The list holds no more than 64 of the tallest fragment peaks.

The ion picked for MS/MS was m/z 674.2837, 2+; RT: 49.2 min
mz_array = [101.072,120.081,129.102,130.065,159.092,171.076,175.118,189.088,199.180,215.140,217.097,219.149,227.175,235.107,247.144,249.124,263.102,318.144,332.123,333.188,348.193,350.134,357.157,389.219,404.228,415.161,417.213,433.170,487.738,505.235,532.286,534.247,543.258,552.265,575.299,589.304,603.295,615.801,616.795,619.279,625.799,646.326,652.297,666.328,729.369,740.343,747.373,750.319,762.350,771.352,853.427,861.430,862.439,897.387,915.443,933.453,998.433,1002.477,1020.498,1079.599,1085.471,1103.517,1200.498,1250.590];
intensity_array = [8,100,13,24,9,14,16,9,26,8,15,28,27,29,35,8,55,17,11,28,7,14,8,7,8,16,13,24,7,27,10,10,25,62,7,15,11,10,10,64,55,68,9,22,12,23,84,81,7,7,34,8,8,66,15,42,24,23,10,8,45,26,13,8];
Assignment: FDSTFMNGDSAR
Certainty: 99%
PTMs: none
Calculated monoisotopic mass: 1346.5561 Da
Precursor mass error: -2.4 ppm
Organism: Homo sapiens
Neutral mass: 1346.553 Da
Residues whose order the peaks leave open: G8-D9, S10-A11
Explained peaks: imm. F 120.081, y1 175.118, a2 235.107, b2 263.102, b3-18 332.123, y3 333.188, b3 350.134, b4-18 433.170, y5 505.235, y6 619.279, y7 750.319, y8 897.387, y9 998.433, y10 1085.471, y11 1200.498

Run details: Taxonomy: Homo sapiens. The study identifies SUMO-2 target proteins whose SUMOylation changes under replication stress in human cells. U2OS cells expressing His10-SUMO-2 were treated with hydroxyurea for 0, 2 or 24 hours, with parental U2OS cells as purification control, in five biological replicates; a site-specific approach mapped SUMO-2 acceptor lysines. The protease used was trypsin. Peptide fragmentation: HCD.